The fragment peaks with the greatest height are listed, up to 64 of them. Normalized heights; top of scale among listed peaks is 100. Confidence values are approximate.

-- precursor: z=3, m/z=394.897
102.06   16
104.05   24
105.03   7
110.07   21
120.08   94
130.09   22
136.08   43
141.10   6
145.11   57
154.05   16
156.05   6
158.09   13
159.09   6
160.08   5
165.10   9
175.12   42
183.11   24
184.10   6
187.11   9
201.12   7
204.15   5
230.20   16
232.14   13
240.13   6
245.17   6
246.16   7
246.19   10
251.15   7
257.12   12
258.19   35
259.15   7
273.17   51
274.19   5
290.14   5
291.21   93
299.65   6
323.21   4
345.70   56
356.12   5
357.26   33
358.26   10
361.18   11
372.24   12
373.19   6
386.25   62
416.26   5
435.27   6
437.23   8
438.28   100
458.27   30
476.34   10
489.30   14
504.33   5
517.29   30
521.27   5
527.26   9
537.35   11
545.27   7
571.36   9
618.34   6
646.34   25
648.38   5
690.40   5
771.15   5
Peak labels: y1 at 291.21 | y2 at 438.28 | y3 at 537.35 | b1 at 273.17 | b2 at 386.25 | b3 at 517.29 | b4 at 646.34 | y1-NH3 at 274.19 | y4-H2O at 648.38 | a1 at 245.17 | a2 at 358.26 | a3 at 489.30 | a4 at 618.34 | imm(E) at 102.06 | imm(M) at 104.05 | imm(F) at 120.08 | intact tag at 145.11
Potential peptides:
- (+144.10)-QLMEVFK(+144.10) (near certain)
Calculated monoisotopic mass: 1181.6722 Da
Measured neutral mass: 1181.669 Da
Residues the ladder does not order: none

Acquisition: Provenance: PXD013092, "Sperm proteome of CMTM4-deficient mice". The sample originates from Mus musculus. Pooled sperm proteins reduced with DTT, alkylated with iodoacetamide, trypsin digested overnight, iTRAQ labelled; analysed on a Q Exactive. Sample details: material: sperm; itraq mix: Cmtm4 knockout and wild type. The digestion used trypsin. The data come from Q Exactive.